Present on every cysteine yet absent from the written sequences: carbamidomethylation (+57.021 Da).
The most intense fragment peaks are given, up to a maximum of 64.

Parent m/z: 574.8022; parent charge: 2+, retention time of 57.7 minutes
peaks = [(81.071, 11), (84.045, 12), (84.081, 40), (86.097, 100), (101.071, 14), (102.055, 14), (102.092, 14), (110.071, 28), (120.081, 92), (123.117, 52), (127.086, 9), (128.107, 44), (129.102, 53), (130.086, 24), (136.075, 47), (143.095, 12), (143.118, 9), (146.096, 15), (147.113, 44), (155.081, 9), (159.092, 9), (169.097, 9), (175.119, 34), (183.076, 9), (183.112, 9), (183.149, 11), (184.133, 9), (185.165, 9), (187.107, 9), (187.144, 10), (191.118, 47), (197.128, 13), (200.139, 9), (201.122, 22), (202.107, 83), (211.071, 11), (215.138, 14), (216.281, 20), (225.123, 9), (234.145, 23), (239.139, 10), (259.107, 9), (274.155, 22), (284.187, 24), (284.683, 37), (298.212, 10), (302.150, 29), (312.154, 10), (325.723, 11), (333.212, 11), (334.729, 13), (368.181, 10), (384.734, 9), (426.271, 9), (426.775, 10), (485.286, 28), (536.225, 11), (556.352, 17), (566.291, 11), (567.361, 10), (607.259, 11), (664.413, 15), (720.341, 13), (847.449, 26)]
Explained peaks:
* 147.11 = y1
* 234.15 = y2
* 333.21 = y3
* 847.45 = y8
* 302.15 = b2
* 129.10 = y1-H2O
* 130.09 = y1-NH3
* 146.10 = a1
* 274.16 = a2
* 566.29 = precursor-NH3++
* 84.05 = immonium E-H2O
* 84.08 = immonium K-NH3
* 86.10 = immonium L/I
* 101.07 = immonium Q
* 102.06 = immonium E
* 120.08 = immonium F
Likeliest peptide: [+26.0157]-FQSLNAEVSK
Conf.: tentative
Precursor neutral mass: 1147.590 Da

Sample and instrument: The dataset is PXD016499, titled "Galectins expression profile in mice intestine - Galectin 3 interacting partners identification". Source species: Mus musculus. Conditions of this sample: strain: C57BL/6; material: jejunum enterocytes. Protease: trypsin. The experiment used HCD for fragmentation.